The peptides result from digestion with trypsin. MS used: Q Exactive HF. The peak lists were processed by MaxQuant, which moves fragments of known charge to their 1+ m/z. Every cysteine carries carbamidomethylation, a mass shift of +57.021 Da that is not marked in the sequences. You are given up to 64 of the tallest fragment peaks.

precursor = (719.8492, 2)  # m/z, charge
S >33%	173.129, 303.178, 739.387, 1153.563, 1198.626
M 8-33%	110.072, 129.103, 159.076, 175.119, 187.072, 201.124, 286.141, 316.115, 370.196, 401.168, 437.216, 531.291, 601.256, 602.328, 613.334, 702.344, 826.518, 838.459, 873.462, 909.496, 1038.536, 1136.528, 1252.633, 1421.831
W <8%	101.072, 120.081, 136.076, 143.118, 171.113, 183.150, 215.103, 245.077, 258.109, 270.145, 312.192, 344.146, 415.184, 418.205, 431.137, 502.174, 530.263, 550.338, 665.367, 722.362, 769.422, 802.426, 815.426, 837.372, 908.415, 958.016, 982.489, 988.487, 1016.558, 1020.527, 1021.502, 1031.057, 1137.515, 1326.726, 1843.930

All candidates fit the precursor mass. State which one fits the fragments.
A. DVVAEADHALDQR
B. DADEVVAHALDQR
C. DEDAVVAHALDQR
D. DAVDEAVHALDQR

DAVDEAVHALDQR, choice D. b and y ions matched to peaks: 12 for A, 15 for B, 14 for C and 19 for D.

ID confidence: firm
What each peak is: 175.119 is y1, 303.178 is y2, 418.205 is y3, 531.291 is y4, 602.328 is y5, 739.387 is y6, 370.196 is y6^2, 838.459 is y7, 909.496 is y8, 1038.536 is y9, 1153.563 is y10, 1252.633 is y11, 187.072 is b2, 286.141 is b3, 401.168 is b4, 837.372 is b8, 908.415 is b9, 1021.502 is b10, 1136.528 is b11, 722.362 is y6-NH3, 1020.527 is y9-H2O, 159.076 is a2, 143.118 is internal-AV-CO, 171.113 is internal-AV, 215.103 is internal-VD, 245.077 is internal-DE, 316.115 is internal-DEA, 344.146 is internal-VDE, 415.184 is internal-AVDE, 437.216 is internal-EAVH, 101.072 is Imm-Q, 110.072 is Imm-H